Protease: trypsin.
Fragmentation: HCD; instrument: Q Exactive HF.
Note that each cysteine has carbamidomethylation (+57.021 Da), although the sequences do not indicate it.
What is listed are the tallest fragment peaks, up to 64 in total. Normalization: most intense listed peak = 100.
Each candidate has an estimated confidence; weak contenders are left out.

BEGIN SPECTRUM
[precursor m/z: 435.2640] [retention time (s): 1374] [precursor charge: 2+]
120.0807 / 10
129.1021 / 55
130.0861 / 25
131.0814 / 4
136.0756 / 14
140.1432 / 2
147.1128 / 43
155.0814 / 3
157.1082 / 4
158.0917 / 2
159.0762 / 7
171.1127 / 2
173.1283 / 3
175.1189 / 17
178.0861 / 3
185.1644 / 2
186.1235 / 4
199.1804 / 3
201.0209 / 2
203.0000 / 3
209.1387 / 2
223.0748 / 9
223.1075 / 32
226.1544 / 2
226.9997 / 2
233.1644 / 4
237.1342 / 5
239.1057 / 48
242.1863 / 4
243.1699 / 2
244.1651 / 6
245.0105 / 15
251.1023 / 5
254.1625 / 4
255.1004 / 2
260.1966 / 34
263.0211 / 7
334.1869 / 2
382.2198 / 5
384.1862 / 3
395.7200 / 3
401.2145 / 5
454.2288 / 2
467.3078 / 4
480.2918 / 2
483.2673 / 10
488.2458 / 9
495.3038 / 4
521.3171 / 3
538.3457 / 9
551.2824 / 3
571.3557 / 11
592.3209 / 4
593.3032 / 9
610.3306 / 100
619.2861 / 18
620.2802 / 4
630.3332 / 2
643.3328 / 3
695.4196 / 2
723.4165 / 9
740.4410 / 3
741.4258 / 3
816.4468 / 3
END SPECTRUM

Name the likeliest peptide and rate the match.
RPQIDLK [high]

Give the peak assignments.
610.3306 is b5; 129.1021 is y1-H2O; 147.1128 is y1; 260.1966 is y2; 130.0861 is y1-NH3; 593.3032 is b5-NH3; 723.4165 is b6; 382.2198 is b3; 237.1342 is b2-NH3; 467.3078 is a4; 254.1625 is b2; 242.1863 is y2-H2O; 592.3209 is b5-H2O; 495.3038 is b4; 695.4196 is a6; 243.1699 is y2-NH3; 454.2288 is PQID internal

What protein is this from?
DNA-dependent protein kinase catalytic subunit (PRKDC, P78527), residues 257 to 263; it is shared, with other genes numbering 2.